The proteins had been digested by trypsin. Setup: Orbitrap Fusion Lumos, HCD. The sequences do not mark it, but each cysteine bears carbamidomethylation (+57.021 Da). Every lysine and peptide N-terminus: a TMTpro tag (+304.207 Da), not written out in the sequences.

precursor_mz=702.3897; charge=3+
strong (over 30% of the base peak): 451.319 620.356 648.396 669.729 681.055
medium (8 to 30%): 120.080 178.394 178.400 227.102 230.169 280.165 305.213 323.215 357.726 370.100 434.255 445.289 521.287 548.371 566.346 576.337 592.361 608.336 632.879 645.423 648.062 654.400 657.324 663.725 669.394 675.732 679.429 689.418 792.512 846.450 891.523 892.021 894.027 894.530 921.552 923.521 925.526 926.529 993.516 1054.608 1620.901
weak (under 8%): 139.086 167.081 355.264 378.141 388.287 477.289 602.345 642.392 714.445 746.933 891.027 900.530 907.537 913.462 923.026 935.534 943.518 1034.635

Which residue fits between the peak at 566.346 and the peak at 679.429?
Spacing 113.083 -> leucine or isoleucine (L/I), residue mass 113.084.

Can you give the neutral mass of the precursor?
A neutral mass of 2104.147 Da follows from (m/z − 1.00728) × 3.

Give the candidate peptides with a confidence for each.
1) KM(ox)S(ph)FDIIDK (99%)

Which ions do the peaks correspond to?
120.08 imm. F; 305.21 whole tag; 451.32 y1+; 477.29 b3-H3PO4++; 566.35 y2+; 608.34 b5-H3PO4++; 657.32 b5++; 669.73 parent-H3PO4+++; 679.43 y3+; 681.06 parent-CH4SO+++; 792.51 y4+; 907.54 y5+; 1054.61 y6+

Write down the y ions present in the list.
y1, y2, y3, y4, y5 and y6.